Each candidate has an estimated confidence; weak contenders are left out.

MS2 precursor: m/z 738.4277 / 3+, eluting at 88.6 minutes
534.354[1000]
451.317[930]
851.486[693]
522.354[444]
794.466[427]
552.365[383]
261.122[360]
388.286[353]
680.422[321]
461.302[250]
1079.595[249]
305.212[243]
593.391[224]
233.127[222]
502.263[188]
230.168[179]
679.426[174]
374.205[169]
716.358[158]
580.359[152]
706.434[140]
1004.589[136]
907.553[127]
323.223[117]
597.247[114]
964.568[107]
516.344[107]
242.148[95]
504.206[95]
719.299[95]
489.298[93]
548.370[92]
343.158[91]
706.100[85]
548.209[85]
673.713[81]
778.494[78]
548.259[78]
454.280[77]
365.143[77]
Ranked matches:
  TK(tmtpro)PYIQVDIGGGQTK(tmtpro), probability 0.99
Calculated monoisotopic mass: 2212.2713 Da; Mass error: -4.5 ppm; Explained intensity: 65%; Backbone bonds with an ion: 9 of 14; Measured neutral mass: 2212.261 Da; Order not fixed by the main ion series: T1-K2, P3-Y4, Q6-V7
What each peak is: 451.317 is y1, 552.365 is y2, 680.422 is y3, 851.486 is y6, 964.568 is y7, 1079.595 is y8, 534.354 is b2, 794.466 is b4, 907.553 is b5, 454.280 is b5^2+, 516.344 is b2-18, 233.127 is internal PY-28, 242.148 is internal IQ, 261.122 is internal PY, 343.158 is internal QVD, 374.205 is internal PYI, 502.263 is internal PYIQ, 716.358 is internal PYIQVD, 305.212 is cleaved tag

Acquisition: Sample conditions: fraction: 7. The proteins had been digested by trypsin. Fragmentation used: HCD.